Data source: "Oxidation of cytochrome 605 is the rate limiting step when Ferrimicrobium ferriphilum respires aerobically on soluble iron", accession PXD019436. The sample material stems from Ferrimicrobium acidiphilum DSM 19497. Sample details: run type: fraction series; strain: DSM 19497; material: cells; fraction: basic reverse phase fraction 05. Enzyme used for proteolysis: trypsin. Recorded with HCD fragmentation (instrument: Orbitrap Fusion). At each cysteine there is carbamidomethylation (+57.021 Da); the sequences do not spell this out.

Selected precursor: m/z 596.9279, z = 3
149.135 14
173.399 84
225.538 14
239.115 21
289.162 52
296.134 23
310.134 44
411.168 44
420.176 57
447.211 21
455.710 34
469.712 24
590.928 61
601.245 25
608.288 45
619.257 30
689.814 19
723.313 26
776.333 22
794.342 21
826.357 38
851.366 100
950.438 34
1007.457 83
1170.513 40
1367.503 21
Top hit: HTGDAHYGVGADFGDNR
Probability correct: 99%
PTMs: none | Calculated monoisotopic mass: 1787.7612 Da | Mass error: +0.4 ppm | Bond coverage: 12 of 16 | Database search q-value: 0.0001 | Protein's organism: Ferrimicrobium acidiphilum
Interpreted peaks: y2 +NR 289.162; y5 +FGD 608.288; y6 +D 723.313; y7 +A 794.342; y8 +G 851.366; y9 +V 950.438; y10 +G 1007.457; y11 +Y 1170.513; y13 2+ +AH 689.814; y16 2+ +TGD 826.357; b2 +HT 239.115; b3 +G 296.134; b4 +D 411.168; b6 +AH 619.257; b6 2+ 310.134; b8 2+ +YG 420.176; b9 2+ +V 469.712; y7-H2O 776.333; b6-H2O 601.245; p-H2O 3+ 590.928